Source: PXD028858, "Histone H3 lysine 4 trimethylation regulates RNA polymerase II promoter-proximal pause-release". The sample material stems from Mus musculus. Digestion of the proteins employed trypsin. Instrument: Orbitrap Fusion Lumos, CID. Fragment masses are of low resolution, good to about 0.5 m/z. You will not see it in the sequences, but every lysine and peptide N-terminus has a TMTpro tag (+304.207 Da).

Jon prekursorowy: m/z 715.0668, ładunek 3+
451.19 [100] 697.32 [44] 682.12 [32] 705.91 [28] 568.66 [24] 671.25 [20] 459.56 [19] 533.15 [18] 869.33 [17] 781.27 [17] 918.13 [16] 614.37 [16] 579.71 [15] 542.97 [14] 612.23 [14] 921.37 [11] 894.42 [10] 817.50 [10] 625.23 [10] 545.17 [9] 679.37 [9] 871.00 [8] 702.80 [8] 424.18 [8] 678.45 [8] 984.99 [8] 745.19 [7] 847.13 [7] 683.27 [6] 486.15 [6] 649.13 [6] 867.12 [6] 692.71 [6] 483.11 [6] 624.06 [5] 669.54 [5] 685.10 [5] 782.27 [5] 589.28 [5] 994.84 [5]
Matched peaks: 545.17 y4; 781.27 y6; 894.42 y7; 589.28 b3; 533.15 b7(2+); 568.66 b8(2+); 625.23 b9(2+); 921.37 b14(2+); 984.99 b15(2+); 682.12 y5 or b10(2+); 782.27 y6 13C
Candidates: {"QGVEEAFALLVHEIQR": "99%"}
Chemical formula: C90[13C]7H156N24[15N]2O28; Bond coverage: 8 of 15; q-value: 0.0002; Stretches of unproven order: Q1-V3, E4-F7, V11-H12, E13-I14